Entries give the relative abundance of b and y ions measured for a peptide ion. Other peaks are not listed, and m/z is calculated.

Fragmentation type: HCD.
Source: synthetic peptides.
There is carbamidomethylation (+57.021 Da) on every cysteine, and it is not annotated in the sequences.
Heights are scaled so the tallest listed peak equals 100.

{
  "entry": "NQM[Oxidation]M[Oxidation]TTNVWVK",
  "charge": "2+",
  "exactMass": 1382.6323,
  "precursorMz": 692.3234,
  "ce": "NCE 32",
  "mz": [147.113,243.109,246.181,390.144,432.261,497.755,531.329,537.180,571.273,635.302,638.227,645.372,739.275,746.420,847.467,853.318,952.386,994.503,1138.466,1141.538],
  "intensity": [72,76,64,30,100,4,21,7,19,6,3,23,3,33,49,13,19,43,4,36],
  "annotation": ["y1","b2","y2","b3","y3","y8^2+","y4","b4","y9^2+","y10^2+","b5","y5","b6","y6","y7","b7","b8","y8","b9","y9"]
}

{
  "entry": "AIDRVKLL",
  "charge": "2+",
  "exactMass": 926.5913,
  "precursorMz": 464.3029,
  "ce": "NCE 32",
  "mz": [132.102,185.128,245.186,300.155,314.729,342.214,372.242,373.281,398.756,428.784,456.257,555.325,628.450,683.420,743.477,796.504,856.561],
  "intensity": [18,14,24,2,2,4,3,4,78,7,21,14,6,100,51,12,7],
  "annotation": ["y1","b2","y2","b3","y5^2+","b6^2+","y6^2+","y3","b7^2+","y7^2+","b4","b5","y5","b6","y6","b7","y7"]
}

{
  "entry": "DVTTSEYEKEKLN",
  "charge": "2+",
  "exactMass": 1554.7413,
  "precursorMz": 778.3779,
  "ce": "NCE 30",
  "mz": [133.061,215.103,246.145,316.150,374.240,417.198,503.282,570.283,620.806,631.377,633.273,671.330,712.351,760.420,923.483,1052.526,1139.558,1182.516,1240.606,1310.611,1341.653],
  "intensity": [36,92,42,57,28,14,15,28,38,29,14,100,71,32,47,35,54,29,18,21,32],
  "annotation": ["y1","b2","y2","b3","y3","b4","y4","y9^2+","y10^2+","y5","b6","y11^2+","b12^2+","y6","y7","y8","y9","b10","y10","b11","y11"]
}

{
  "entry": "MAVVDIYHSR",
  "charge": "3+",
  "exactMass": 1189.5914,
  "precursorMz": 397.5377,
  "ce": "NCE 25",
  "mz": [175.119,200.109,203.085,262.151,281.640,302.153,338.182,395.696,399.210,445.230,494.764,516.249,530.283,562.273,675.357,790.384,792.396,889.453],
  "intensity": [6,6,45,17,8,7,20,40,41,91,45,2,46,68,33,100,7,46],
  "annotation": ["y1","y3^2+","b2","y2","y4^2+","b3","y5^2+","y6^2+","y3","y7^2+","y8^2+","b5","y9^2+","y4","y5","y6","b7","y7"]
}

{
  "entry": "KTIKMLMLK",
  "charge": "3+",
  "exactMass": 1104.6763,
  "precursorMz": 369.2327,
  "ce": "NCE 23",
  "mz": [147.113,230.150,252.664,260.197,301.688,318.185,343.234,382.232,391.237,423.751,438.774,471.329,480.293,489.298,504.321,602.369,635.362,715.453,763.457,846.494],
  "intensity": [43,4,6,28,6,12,10,18,49,4,20,15,9,100,56,3,36,3,39,6],
  "annotation": ["y1","b2","y4^2+","y2","b5^2+","y5^2+","b3","y6^2+","y3","b7^2+","y7^2+","b4","b8^2+","y8^2+","y4","b5","y5","b6","y6","b7"]
}

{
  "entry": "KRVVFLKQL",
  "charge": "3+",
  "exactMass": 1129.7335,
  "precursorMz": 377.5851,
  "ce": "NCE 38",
  "mz": [132.102,192.640,260.160,285.203,384.272,388.255,483.340,630.409,743.493,871.588],
  "intensity": [100,17,58,75,42,75,58,92,92,33],
  "annotation": ["y1","b3^2+","y2","b2","b3","y3","b4","b5","b6","b7"]
}

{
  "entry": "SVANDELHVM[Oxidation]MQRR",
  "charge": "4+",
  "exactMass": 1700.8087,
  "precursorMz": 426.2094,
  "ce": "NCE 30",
  "mz": [175.119,187.108,258.145,295.663,325.165,362.860,369.181,418.715,444.217,482.231,487.245,505.910,543.787,590.319,608.308,665.821,722.843,729.341,737.355,758.361],
  "intensity": [45,53,5,2,8,3,8,37,9,22,73,13,63,14,49,100,45,10,5,3],
  "annotation": ["y1","b2","b3","y4^2+","y7^3+","y8^3+","y5^2+","y6^2+","y10^3+","y11^3+","y7^2+","y12^3+","y8^2+","y4","y9^2+","y10^2+","y11^2+","b7","y5","y12^2+"]
}

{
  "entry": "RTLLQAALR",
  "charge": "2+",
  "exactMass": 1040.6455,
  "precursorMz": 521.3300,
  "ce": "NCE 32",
  "mz": [175.119,258.156,288.203,306.695,342.214,359.240,371.240,377.732,430.277,484.324,558.336,612.383,671.420,683.420,754.457,784.504,867.541,885.552],
  "intensity": [100,7,8,10,28,4,6,8,7,7,13,18,13,25,58,21,63,65],
  "annotation": ["y1","b2","y2","b5^2+","b6^2+","y3","b3","b7^2+","y4","b4","y5","b5","y6","b6","b7","y7","b8","y8"]
}

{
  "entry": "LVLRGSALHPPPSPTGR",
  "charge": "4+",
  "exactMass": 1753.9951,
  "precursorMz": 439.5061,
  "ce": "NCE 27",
  "mz": [175.119,213.160,215.624,232.140,307.666,316.531,333.188,348.882,349.221,356.193,404.719,430.241,473.249,474.293,477.260,514.955,517.273,522.819,547.978,571.346,614.326,663.388,697.436,711.378,808.431,810.520,947.578],
  "intensity": [7,18,39,8,5,1,38,10,7,21,86,79,2,52,2,100,12,39,67,29,21,21,7,15,12,25,21],
  "annotation": ["y1","b2","y4^2+","y2","y6^2+","b9^3+","y3","b10^3+","b7^2+","y7^2+","y8^2+","y4","y9^2+","b9^2+","y14^3+","y15^3+","y5","b10^2+","y16^3+","b11^2+","y6","b13^2+","b7","y7","y8","b8","b9"]
}

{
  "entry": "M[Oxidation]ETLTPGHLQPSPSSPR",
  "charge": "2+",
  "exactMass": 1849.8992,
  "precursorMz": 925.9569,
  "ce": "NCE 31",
  "mz": [272.172,277.085,378.133,543.289,592.265,630.321,680.852,727.373,787.918,855.432,883.398,968.516,1105.575,1124.541,1259.649,1360.697],
  "intensity": [5,33,23,18,7,45,13,80,8,27,5,22,7,13,100,12],
  "annotation": ["y2","b2","b3","y5","b5","y6","y13^2+","y7","y15^2+","y8","b8","y9","y10","b10","y12","y13"]
}

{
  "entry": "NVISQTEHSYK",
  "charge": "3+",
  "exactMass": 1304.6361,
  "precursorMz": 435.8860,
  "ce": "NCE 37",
  "mz": [147.113,199.108,214.119,267.637,310.176,327.203,382.682,397.208,414.235,446.712,490.228,534.267,546.770,663.310,764.357,772.384,892.416,979.448],
  "intensity": [62,24,43,8,41,6,9,67,3,7,27,72,3,30,100,3,11,49],
  "annotation": ["y1","y3^2+","b2","y4^2+","y2","b3","y6^2+","y3","b4","y7^2+","y8^2+","y4","y9^2+","y5","y6","b7","y7","y8"]
}

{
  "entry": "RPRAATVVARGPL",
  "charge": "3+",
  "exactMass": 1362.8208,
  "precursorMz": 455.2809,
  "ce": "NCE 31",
  "mz": [132.102,205.635,229.155,241.153,276.672,286.176,376.730,426.264,461.783,513.314,555.841,604.367,612.383,653.384,711.451,812.499,883.536],
  "intensity": [16,14,27,9,10,16,19,16,10,51,7,46,71,100,24,10,7],
  "annotation": ["y1","b3^2+","y2","b4^2+","b5^2+","y3","b7^2+","b8^2+","b9^2+","y5","y11^2+","y12^2+","y6","b6","y7","y8","y9"]
}